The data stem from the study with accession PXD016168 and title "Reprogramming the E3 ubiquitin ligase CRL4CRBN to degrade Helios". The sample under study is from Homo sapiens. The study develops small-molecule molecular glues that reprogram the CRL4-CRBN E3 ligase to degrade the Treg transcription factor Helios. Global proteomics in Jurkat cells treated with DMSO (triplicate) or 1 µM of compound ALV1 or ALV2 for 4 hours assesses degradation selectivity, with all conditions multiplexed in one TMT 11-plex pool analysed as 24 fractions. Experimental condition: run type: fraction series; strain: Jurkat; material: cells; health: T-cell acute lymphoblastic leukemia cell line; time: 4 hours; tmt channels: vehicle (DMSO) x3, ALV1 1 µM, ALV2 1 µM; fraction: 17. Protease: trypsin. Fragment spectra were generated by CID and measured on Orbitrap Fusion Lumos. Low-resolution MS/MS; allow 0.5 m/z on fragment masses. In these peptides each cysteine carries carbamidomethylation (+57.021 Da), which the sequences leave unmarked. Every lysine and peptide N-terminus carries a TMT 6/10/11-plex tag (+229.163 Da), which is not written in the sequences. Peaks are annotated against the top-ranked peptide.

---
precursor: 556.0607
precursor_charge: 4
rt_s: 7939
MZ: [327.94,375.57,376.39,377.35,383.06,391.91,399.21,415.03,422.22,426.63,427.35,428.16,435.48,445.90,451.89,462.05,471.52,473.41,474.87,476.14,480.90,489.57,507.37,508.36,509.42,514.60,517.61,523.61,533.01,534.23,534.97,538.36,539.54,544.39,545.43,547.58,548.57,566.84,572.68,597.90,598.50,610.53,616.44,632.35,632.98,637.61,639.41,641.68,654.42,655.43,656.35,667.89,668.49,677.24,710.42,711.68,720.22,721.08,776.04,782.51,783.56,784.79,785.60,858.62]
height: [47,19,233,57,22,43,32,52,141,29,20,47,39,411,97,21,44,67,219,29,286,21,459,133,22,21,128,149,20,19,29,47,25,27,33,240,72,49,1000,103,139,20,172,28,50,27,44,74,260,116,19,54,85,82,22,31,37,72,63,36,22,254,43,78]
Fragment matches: y1 +K = 376.39 | y2 +M = 507.37 | y3 +F = 654.42 | y4 +Q = 782.51 | b10^2 = 597.90 | b12^2 +SA = 677.24 | b14^2 +SQ = 784.79 | y1 M+1 = 377.35 | y2 M+1 = 508.36 | y3 M+1 = 655.43 | y4 M+1 = 783.56
Peptide matches:
- GAHVYAPGIVSASQFMK (99%)
Mods: only the fixed ones; Formula: C96[13C]8H163N23[15N]2O26S; Monoisotopic mass: 2220.2131 Da; Matched intensity: 28%; Bonds covered: 6 of 16; Measured neutral mass: 2220.214 Da; Stretches of unproven order: G1-V10, S11-A12